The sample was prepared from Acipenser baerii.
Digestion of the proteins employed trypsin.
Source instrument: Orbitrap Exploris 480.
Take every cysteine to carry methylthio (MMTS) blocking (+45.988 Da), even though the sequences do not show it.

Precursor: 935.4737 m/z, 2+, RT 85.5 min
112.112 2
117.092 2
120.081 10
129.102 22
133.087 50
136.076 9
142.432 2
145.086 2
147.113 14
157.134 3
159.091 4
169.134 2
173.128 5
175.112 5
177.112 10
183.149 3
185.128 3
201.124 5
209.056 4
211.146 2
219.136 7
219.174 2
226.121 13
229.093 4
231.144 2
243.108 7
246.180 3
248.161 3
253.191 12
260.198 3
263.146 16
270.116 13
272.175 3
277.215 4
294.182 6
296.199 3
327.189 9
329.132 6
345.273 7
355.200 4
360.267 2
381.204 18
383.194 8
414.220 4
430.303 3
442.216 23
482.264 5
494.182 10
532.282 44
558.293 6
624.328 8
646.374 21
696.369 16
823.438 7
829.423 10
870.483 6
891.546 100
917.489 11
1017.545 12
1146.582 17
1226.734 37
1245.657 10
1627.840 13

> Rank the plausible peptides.
  NQPGDLVEFALQYFTK - 0.99

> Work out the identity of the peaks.
129.102 y_1-H2O, 1146.582 y_9, 147.113 y_1, 1627.840 y_14, 1017.545 y_8, 120.081 imm F, 1245.657 y_10, 136.076 imm Y, 243.108 b_2, 558.293 y_4, 870.483 y_7, 248.161 y_2

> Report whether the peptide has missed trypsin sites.
Zero.

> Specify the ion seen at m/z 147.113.
mz=147.113; ion=y_1; description=the last residue (K), charge 1+

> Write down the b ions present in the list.
b2.